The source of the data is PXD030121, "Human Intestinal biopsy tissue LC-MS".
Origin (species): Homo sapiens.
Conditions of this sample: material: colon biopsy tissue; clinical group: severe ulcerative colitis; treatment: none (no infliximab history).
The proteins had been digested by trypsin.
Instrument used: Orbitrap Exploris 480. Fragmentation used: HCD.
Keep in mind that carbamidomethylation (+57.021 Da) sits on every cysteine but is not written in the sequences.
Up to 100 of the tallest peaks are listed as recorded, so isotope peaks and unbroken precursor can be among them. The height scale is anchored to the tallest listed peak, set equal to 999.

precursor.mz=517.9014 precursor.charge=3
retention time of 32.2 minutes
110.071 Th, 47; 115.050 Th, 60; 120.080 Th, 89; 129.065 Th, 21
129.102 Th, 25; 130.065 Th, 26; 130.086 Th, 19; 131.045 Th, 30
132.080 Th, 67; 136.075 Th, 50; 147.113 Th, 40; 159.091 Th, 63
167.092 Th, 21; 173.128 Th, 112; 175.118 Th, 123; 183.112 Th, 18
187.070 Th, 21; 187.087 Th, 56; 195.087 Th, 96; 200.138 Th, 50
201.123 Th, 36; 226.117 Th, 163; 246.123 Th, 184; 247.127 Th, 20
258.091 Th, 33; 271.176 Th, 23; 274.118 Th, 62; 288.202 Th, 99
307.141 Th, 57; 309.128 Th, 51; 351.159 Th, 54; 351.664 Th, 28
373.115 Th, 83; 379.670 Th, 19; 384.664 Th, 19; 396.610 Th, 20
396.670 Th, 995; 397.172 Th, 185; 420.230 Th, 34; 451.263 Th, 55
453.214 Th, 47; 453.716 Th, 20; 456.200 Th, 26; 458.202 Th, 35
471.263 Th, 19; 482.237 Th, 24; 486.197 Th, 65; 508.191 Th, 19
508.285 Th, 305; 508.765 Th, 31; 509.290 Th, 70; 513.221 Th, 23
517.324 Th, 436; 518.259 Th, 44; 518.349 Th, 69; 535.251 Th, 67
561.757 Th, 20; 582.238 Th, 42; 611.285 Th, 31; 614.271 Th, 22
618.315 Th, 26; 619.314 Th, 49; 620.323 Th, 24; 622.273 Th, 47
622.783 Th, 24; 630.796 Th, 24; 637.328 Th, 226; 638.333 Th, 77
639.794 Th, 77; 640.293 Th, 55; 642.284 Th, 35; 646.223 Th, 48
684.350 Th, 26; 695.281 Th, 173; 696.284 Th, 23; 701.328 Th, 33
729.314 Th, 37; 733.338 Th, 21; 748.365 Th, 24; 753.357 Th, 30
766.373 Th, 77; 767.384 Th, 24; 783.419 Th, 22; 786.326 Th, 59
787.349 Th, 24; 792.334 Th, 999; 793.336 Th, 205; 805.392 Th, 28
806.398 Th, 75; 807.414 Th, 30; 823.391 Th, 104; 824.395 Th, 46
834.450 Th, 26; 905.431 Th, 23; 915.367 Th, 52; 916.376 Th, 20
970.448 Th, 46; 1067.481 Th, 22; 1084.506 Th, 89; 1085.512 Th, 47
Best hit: SWGHNFGEEGYIR (very high)
Molecular formula: C70H94N20O21
Mass error: -5.1 ppm
Cleavages seen: 11 of 12
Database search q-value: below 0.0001
Source protein: Cathepsin S (CTSS, P25774)
Location: 299-311
Protein's organism: Homo sapiens
Neutral mass: 1550.682 Da
Order not shown by the fragments: S1-W2
Fragment annotation: 175.118 [y1], 288.202 [y2], 451.263 [y3], 508.285 [y4], 637.328 [y5], 766.373 [y6], 823.391 [y7], 970.448 [y8], 1084.506 [y9], 611.285 [y10(2+)], 639.794 [y11(2+)], 274.118 [b2], 582.238 [b5], 729.314 [b6], 786.326 [b7], 915.367 [b8], 271.176 [y2-NH3], 619.314 [y5-H2O], 748.365 [y6-H2O], 805.392 [y7-H2O], 1067.481 [y9-NH3], 630.796 [y11-H2O(2+)], 384.664 [b7-H2O(2+)], 246.123 [a2], 309.128 [int. GHN], 456.200 [int. GHNF], 110.071 [imm H], 120.080 [imm F], 136.075 [imm Y], 159.091 [imm W], 247.127 [a2 iso1], 509.290 [y4 iso1], 638.333 [y5 iso1], 640.293 [y11(2+) iso1], 824.395 [y7 iso1], 916.376 [b8 iso1], 1085.512 [y9 iso1]